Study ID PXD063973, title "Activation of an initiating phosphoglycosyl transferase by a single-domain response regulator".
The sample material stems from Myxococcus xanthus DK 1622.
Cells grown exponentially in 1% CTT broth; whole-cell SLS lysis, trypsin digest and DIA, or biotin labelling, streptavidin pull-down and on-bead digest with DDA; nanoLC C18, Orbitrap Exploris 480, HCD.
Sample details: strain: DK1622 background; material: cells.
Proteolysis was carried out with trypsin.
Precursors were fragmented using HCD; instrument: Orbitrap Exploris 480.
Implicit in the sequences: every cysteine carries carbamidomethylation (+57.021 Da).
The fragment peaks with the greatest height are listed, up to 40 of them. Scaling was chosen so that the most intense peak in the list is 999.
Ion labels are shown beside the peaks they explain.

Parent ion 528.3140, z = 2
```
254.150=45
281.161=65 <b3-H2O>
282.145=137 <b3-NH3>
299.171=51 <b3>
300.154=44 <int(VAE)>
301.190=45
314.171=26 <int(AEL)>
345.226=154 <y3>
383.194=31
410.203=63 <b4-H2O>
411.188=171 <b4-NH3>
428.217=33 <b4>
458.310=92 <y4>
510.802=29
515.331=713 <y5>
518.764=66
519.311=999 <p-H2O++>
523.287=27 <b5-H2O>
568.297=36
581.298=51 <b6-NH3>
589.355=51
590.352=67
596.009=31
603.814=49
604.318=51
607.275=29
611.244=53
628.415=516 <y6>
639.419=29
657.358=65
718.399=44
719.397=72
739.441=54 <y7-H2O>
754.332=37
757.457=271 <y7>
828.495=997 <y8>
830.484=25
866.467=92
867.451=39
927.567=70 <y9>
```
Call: QVAELGLLGR
Reliability: 99%
PTMs: none
Molecular formula: C46H82N14O14
Bonds covered: 7 of 9
Species: Myxococcus xanthus
Peptide ends: one end was not made by the enzyme
Order not fixed by the main ion series: L8-R10